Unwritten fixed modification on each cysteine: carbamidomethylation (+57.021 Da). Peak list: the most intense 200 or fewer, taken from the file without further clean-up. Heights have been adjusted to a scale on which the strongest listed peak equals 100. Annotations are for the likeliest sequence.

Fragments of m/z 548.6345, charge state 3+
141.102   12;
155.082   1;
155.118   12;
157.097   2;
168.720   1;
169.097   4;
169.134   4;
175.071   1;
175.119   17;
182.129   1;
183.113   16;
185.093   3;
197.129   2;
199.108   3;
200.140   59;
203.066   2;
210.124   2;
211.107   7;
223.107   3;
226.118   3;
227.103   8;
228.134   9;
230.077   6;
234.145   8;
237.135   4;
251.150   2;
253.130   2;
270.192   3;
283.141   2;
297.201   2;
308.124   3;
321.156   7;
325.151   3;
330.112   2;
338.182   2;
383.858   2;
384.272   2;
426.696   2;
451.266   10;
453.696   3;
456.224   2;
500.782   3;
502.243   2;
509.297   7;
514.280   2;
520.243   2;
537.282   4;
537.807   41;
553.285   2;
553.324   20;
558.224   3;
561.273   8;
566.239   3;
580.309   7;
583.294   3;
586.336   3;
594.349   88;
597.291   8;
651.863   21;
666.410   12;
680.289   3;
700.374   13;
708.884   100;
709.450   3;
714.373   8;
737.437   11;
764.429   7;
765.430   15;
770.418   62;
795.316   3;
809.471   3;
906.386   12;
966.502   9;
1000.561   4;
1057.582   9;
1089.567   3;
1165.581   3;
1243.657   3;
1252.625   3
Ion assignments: 175.119 (y1+), 338.182 (y2+), 451.266 (y3+), 580.309 (y4+), 764.429 (y6+), 509.297 (y8++), 537.807 (y9++), 594.349 (y10++), 651.863 (y11++), 708.884 (y12++), 765.430 (y13++), 228.134 (b2+), 321.156 (y2-NH3+), 1000.561 (y8-NH3+), 500.782 (y8-NH3++), 1057.582 (y9-NH3+), 700.374 (y12-NH3++), 210.124 (b2-H2O+), 211.107 (b2-NH3+), 325.151 (b3-NH3+), 200.140 (a2+), 155.082 (GP internal), 230.077 (ND internal)
Rank 1: NLNDLGPRALEIYR (prob. 0.99)
Precursor error: +1.6 ppm; Intensity explained: 58%; Bond coverage: 11 of 13; Organism: Mus musculus

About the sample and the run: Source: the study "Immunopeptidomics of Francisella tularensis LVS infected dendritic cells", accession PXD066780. The analysis was done without digesting the sample with a protease. Which instrument? Q Exactive.